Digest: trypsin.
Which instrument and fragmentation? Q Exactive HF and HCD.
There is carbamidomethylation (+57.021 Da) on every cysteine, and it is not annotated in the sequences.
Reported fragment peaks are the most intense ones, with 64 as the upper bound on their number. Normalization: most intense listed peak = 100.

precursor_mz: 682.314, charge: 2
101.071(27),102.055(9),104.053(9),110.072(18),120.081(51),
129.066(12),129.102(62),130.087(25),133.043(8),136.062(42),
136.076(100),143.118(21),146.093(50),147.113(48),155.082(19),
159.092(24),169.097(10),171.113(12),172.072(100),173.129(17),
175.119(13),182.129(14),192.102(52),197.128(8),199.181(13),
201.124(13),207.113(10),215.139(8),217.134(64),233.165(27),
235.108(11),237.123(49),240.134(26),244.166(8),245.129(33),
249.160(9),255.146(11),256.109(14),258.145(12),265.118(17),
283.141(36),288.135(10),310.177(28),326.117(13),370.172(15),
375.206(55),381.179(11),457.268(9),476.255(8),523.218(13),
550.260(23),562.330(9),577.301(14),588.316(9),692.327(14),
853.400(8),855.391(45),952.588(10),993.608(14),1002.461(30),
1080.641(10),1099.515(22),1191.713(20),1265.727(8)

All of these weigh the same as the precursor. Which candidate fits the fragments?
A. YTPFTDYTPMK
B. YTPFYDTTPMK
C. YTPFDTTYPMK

Candidate B. Ion matches (b and y): 8 for A, 10 for B and 7 for C.

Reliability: confident, 99%
Ions assigned:
104.05	immonium M
120.08	immonium F
129.10	y1-H2O
130.09	y1-NH3
136.08	immonium Y
147.11	y1
237.12	a2
265.12	b2
375.21	y3
476.26	y4
523.22	int(PFYD)
550.26	y9++
577.30	y5
692.33	y6
855.39	y7
1002.46	y8
1099.52	y9